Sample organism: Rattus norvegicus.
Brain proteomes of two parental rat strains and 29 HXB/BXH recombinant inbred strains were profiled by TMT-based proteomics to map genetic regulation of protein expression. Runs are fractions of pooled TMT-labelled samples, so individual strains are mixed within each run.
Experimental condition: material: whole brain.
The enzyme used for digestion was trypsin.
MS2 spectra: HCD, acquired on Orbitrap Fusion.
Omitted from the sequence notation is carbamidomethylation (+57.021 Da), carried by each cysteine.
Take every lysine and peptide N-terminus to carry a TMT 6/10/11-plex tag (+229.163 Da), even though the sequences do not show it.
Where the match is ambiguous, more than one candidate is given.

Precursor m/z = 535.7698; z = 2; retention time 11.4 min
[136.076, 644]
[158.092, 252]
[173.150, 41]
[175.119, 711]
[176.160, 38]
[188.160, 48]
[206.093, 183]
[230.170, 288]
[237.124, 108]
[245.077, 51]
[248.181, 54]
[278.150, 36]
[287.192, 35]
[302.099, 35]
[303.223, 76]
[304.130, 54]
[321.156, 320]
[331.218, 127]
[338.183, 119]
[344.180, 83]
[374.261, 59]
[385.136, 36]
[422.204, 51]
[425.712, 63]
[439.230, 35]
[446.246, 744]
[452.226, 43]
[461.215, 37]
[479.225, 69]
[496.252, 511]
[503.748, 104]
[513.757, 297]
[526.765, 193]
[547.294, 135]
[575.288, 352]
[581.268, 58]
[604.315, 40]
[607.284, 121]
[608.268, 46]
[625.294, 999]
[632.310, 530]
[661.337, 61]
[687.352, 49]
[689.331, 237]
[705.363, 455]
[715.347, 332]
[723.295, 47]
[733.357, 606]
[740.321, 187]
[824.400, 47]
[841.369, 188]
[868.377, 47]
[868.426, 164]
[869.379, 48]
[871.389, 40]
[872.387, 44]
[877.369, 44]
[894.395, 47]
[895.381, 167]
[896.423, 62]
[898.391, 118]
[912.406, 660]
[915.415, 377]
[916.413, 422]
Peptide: TDEGTYR (99%)
Modifications: only the fixed ones; Precursor error: +0.7 ppm; Explained intensity: 68%; Cleavages seen: 6 of 6; Stretches of unproven order: none
Labelled peaks:
immonium Y 136.076
y1-NH3 158.092
y1 175.119
whole tag 230.170
internal-DE 245.077
internal-DEG 302.099
a1 303.223
y2-NH3 321.156
b1 331.218
y2 338.183
y3-NH3 422.204
y3 439.230
b2 446.246
y4-NH3 479.225
y4 496.252
prec-H2O²⁺ 526.765
a3 547.294
b3 575.288
a4 604.315
y5-H2O 607.284
y5-NH3 608.268
y5 625.294
b4 632.310
a5 705.363
b5-H2O 715.347
y6-NH3 723.295
b5 733.357
y6 740.321
a6 868.426
b6 896.423